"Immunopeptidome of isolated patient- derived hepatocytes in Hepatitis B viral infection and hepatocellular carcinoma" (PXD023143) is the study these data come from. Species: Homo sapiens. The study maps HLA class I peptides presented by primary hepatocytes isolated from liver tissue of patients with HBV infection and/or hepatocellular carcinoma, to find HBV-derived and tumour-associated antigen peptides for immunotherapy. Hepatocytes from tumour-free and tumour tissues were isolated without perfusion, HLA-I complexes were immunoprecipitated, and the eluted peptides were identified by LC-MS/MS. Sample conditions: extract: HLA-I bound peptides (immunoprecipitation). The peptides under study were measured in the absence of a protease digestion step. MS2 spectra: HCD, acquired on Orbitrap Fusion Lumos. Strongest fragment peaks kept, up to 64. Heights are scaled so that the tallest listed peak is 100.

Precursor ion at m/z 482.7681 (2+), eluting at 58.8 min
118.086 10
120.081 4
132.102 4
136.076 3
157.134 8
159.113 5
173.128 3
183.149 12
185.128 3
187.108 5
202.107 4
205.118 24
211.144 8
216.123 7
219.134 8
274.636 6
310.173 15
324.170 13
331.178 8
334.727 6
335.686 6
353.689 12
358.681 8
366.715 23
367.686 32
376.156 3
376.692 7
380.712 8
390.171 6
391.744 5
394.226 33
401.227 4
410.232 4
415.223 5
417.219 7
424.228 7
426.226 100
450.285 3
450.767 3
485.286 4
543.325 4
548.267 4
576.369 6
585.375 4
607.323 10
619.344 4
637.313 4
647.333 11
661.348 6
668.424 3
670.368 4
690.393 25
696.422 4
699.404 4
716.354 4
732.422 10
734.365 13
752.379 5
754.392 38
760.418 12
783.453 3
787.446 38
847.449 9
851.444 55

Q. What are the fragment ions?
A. y1+ +V at 118.09; y2+ +S at 205.12; y5+ +RM(+15.99)V at 607.32; y6+ +F at 754.39; y7+ +P at 851.44; y7++ at 426.23; b2+ +LP at 211.14; b5+ +FRM(+15.99) at 661.35; b5++ at 331.18; b6+ +V at 760.42; b6++ at 380.71; b7+ +S at 847.45; b7++ at 424.23; y2-H2O+ at 187.11; y5-CH4SO+ at 543.33; y6-CH4SO+ at 690.39; y7-CH4SO+ at 787.45; y7-CH4SO++ at 394.23; y7-H2O++ at 417.22; b6-CH4SO+ at 696.42; b7-CH4SO+ at 783.45; b7-H2O++ at 415.22; a2+ at 183.15; a6+ at 732.42; prec-CH4SO++ at 450.77; internal-PFR at 401.23; internal-PFRM(+15.99) at 548.27; internal-PFRM(+15.99)V at 647.33; internal-PFRM(+15.99)VS at 734.37; immonium F at 120.08

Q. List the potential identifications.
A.
* LPFRM(+15.99)VSV	99%

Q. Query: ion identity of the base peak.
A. m/z 426.226 is labelled y7++, which refers to the last 7 residues (PFRMVSV), charge 2+.

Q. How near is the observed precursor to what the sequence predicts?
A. The m/z should be 482.7679 in theory, so the error is +0.5 ppm.

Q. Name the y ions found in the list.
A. y1, y2, y5, y6 and y7.